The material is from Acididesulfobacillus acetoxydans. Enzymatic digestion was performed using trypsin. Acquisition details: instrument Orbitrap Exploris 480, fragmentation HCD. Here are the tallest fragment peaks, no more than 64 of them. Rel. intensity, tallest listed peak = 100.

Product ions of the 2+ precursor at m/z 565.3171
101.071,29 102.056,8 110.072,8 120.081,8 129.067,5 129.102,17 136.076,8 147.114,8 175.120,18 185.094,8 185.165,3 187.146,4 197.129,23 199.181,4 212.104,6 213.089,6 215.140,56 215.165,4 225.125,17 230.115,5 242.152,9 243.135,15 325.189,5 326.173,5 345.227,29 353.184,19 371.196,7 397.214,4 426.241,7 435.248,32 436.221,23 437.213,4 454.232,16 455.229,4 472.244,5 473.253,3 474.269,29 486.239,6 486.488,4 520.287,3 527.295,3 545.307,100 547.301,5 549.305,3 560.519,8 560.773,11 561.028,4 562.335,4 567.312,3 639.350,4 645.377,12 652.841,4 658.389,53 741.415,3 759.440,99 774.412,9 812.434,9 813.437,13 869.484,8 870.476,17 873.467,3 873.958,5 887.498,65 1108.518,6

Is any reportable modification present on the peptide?
Modifications to report: none.

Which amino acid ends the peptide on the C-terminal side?
R (arginine).

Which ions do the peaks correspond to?
y1 +R (175.120) | y3 +GI (345.227) | y4 +E (474.269) | y5 +A (545.307) | y6 +L (658.389) | y7 +T (759.440) | y8 +Q (887.498) | b2 +EL (243.135) | b3 +Q (371.196) | b4 +T (472.244) | y5-H2O (527.295) | y8-H2O (869.484) | y8-NH3 (870.476) | y8-H2O++ (435.248) | b2-H2O (225.125) | b3-H2O (353.184) | b4-H2O (454.232) | b5-H2O (567.312) | a1 (102.056) | a2 (215.140) | internal-QT-H2O (212.104) | internal-QT (230.115) | internal-LQ (242.152) | immonium Q (101.071)

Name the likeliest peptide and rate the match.
1. ELQTLAEGIR | 0.99

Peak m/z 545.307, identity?
The m/z 545.307 peak is y5, meaning the last 5 residues (AEGIR), charge 1+.

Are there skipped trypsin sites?
Zero.